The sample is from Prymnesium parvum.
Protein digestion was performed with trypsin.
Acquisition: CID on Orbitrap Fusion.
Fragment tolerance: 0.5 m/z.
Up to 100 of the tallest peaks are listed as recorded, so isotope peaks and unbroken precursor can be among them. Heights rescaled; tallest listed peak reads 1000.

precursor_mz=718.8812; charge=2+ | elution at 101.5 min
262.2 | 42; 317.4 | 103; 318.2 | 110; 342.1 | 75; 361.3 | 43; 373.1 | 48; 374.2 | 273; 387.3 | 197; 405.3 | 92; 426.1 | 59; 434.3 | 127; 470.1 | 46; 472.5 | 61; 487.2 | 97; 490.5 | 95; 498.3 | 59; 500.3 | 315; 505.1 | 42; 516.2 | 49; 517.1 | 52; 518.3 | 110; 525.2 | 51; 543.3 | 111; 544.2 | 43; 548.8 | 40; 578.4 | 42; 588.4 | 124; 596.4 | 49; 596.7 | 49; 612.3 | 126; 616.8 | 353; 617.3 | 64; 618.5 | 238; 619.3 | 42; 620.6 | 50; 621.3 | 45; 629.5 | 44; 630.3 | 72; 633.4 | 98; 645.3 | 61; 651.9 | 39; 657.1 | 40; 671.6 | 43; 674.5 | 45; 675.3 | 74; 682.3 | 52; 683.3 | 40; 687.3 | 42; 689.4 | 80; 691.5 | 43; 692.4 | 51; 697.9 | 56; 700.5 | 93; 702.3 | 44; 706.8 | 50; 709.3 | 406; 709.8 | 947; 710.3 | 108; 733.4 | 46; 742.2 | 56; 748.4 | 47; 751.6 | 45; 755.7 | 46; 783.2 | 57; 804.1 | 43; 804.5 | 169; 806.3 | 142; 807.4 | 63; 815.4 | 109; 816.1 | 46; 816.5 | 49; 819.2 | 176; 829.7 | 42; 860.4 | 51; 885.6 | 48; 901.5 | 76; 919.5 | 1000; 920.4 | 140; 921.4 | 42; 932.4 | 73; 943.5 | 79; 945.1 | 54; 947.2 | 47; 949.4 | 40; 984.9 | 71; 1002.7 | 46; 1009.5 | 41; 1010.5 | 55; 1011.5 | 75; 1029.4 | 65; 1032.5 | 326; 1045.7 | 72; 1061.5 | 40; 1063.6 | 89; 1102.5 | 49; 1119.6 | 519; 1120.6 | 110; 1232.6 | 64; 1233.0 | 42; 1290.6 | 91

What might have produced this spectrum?
GFLSIDDTTIGGLK
Certainty: firm

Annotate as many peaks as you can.
y9 919.5; prec-H2O++ 709.8; y11 1119.6; y12++ 616.8; y10 1032.5; b5-H2O 500.3; y4 374.2; b4-H2O 387.3; y8 804.5; y9 isotope 920.4; y6 588.4; b5 518.3; b11 1120.6; b3 318.2; y3 317.4; b6 633.4; y5 487.2; b4 405.3; b13 1290.6; b10 1063.6; y7 689.4; y9-H2O 901.5; b9-H2O 932.4; b7 748.4

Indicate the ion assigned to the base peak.
Ion y9 is the peak at m/z 919.5: the last 9 residues (DDTTIGGLK), charge 1+.

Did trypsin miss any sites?
No, none.

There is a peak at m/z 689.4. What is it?
That peak, m/z 689.4, is y7: the last 7 residues (TTIGGLK), charge 1+.